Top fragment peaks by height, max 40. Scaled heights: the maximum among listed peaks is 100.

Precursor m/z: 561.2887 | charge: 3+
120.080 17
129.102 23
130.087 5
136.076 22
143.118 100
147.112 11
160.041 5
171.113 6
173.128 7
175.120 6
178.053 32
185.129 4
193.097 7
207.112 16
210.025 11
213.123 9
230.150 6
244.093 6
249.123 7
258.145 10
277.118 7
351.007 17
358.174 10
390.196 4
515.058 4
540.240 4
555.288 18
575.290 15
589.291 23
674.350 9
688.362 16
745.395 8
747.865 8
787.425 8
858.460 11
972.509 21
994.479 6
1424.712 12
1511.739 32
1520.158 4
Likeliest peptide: [+57.0215]-LSSDLHNAVVAQNEK
Confidence: 80%
Measured neutral mass: 1680.844 Da
Peaks accounted for: a(1) = 143.12, y(14) = 1511.74, y(1)-H2O = 129.10, y(5) = 589.29, y(9) = 972.51, y(10) 2+ = 555.29, y(6) = 688.36, y(13) = 1424.71, y(8) = 858.46, y(1) = 147.11, b(2) = 258.15, y(7) = 787.43, y(14)-NH3 2+ = 747.87, b(9) = 994.48, b(1) = 171.11, int NE = 244.09, a(2) = 230.15, y(1)-NH3 = 130.09, y(3) = 390.20

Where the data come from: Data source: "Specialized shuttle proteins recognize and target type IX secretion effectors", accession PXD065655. Species of origin: Flavobacterium johnsoniae. Recorded for this sample: strain: CJ1827 (streptomycin-resistant derivative of ATCC 17061); material: cell lysate; medium: Casitone Yeast Extract (CYE); extract: anti-GFP co-immunoprecipitation after DSSO cross-linking. Protease: trypsin. Recorded on Q Exactive Plus. The peak lists were processed by MaxQuant, which moves fragments of known charge to their 1+ m/z.